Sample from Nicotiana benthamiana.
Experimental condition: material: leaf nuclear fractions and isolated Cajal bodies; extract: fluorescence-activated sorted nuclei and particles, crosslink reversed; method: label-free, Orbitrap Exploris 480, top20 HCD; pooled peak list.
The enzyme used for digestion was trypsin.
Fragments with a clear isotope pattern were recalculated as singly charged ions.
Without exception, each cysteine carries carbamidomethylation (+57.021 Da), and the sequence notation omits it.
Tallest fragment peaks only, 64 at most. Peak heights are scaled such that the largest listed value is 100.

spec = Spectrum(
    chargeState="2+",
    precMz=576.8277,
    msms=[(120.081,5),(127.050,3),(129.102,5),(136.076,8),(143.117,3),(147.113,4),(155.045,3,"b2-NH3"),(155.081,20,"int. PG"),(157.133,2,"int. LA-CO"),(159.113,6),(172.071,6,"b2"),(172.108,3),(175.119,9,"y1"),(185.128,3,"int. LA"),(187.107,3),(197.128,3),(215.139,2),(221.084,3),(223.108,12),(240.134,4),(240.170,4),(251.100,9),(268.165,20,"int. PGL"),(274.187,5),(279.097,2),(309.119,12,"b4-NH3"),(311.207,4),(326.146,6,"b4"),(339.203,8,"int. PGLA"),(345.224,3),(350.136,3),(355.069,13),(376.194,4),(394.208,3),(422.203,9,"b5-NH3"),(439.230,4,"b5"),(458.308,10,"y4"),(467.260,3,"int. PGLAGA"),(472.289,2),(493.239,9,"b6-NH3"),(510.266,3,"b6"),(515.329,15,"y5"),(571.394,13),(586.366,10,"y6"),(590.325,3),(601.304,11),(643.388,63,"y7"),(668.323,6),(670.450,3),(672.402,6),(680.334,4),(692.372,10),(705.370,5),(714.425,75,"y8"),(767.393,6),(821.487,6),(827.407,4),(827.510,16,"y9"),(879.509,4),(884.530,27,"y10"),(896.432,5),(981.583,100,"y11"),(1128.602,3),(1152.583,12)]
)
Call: GNPGLAGAGAVLR
Chance of being right: 98%
Runners-up: -
Calculated monoisotopic mass: 1151.6411 Da
Backbone bonds with an ion: 9 of 12
Precursor neutral mass: 1151.641 Da